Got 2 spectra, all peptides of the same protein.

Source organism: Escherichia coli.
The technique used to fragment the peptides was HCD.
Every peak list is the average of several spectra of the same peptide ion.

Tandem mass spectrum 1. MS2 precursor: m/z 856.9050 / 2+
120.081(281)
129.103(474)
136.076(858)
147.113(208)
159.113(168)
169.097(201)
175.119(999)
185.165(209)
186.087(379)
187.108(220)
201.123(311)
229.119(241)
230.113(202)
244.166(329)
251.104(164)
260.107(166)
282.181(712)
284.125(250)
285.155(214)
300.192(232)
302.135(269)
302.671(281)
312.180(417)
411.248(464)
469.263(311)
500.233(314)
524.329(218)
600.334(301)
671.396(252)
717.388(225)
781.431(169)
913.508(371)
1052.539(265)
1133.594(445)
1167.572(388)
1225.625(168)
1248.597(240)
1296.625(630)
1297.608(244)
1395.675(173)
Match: VSDYDGYNQ[Methyl]FVVHR
Match confidence: near certain
What each peak is:
120.081(281) "immonium F"
129.103(474) "?"
136.076(858) "immonium Y"
147.113(208) "?"
159.113(168) "a2+"
169.097(201) "b2-H2O+"
175.119(999) "y1+"
185.165(209) "?"
186.087(379) "?"
187.108(220) "b2+"
201.123(311) "?"
229.119(241) "?"
230.113(202) "?"
244.166(329) "?"
251.104(164) "?"
260.107(166) "?"
282.181(712) "?"
284.125(250) "b3-H2O+"
285.155(214) "?"
300.192(232) "?"
302.135(269) "b3+"
302.671(281) "?"
312.180(417) "y2+"
411.248(464) "y3+"
469.263(311) "?"
500.233(314) "?"
524.329(218) "?"
600.334(301) "?"
671.396(252) "?"
717.388(225) "?"
781.431(169) "?"
913.508(371) "y7+"
1052.539(265) "?"
1133.594(445) "y9+"
1167.572(388) "?"
1225.625(168) "?"
1248.597(240) "y10+"
1296.625(630) "?"
1297.608(244) "?"
1395.675(173) "?"

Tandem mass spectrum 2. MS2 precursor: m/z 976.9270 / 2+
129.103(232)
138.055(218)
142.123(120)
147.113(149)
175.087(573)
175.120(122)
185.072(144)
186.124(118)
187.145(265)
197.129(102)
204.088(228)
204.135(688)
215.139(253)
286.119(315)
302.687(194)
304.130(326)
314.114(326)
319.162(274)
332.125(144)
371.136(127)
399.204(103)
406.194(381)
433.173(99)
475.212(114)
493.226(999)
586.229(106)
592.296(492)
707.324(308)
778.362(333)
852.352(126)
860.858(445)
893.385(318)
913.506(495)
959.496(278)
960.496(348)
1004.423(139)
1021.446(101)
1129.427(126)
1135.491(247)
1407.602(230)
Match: ITW[Oxidation]EGSQNQDADVSSDGK
Match confidence: near certain
What each peak is:
129.103(232) "y1-H2O+"
138.055(218) "?"
142.123(120) "?"
147.113(149) "y1+"
175.087(573) "?"
175.120(122) "?"
185.072(144) "?"
186.124(118) "y2-H2O+"
187.145(265) "a2+"
197.129(102) "b2-H2O+"
204.088(228) "?"
204.135(688) "y2+"
215.139(253) "b2+"
286.119(315) "internal TW[Oxidation]-H2O"
302.687(194) "?"
304.130(326) "internal TW[Oxidation]"
314.114(326) "internal W[Oxidation]E-H2O"
319.162(274) "y3+"
332.125(144) "internal W[Oxidation]E"
371.136(127) "?"
399.204(103) "b3-H2O+"
406.194(381) "y4+"
433.173(99) "internal TW[Oxidation]E"
475.212(114) "y5-H2O+"
493.226(999) "y5+"
586.229(106) "?"
592.296(492) "y6+"
707.324(308) "y7+"
778.362(333) "y8+"
852.352(126) "?"
860.858(445) "y16-H2O++"
893.385(318) "y9+"
913.506(495) "?"
959.496(278) "?"
960.496(348) "?"
1004.423(139) "y10-NH3+"
1021.446(101) "y10+"
1129.427(126) "?"
1135.491(247) "y11+"
1407.602(230) "y14+"

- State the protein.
  Tol-Pal system protein TolB (tolB, P0A855).

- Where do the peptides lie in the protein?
  VSDYDGYNQFVVHR (184-197), ITWEGSQNQDADVSSDGK (327-344).

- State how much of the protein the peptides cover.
  Of 430 residues, they cover 32 (7%).